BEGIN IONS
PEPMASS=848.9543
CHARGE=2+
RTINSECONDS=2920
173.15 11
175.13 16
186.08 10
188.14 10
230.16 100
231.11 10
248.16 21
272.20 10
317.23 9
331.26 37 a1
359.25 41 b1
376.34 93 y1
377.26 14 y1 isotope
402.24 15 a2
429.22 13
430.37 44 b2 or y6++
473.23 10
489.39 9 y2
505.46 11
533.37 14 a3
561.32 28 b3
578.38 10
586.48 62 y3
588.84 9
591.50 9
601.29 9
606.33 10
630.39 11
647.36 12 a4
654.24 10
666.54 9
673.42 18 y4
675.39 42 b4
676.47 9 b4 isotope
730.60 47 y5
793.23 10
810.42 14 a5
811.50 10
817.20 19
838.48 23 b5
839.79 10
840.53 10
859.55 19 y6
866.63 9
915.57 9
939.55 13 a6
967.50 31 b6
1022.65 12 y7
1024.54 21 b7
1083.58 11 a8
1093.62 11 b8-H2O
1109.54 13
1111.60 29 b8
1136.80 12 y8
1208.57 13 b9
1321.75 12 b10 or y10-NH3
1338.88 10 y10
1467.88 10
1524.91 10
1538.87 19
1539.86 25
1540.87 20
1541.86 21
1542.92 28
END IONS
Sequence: [+229.1629]-EAMNYEGSPIK[+229.1629] (prob. 0.99)
Modifications: a TMT 6/10/11-plex tag on the N-terminus and a TMT 6/10/11-plex tag on K11 | Calculated monoisotopic mass: 1695.8908 Da | Mass error: +1.9 ppm | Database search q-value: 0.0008 | Neutral mass: 1695.894 Da | Termini: one end was not made by the enzyme

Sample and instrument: Sample: Homo sapiens. Proteolytic enzyme: trypsin. Peptides were fragmented with HCD and the spectra were recorded on Orbitrap Fusion. Expect fragment mass errors of up to 0.5 m/z.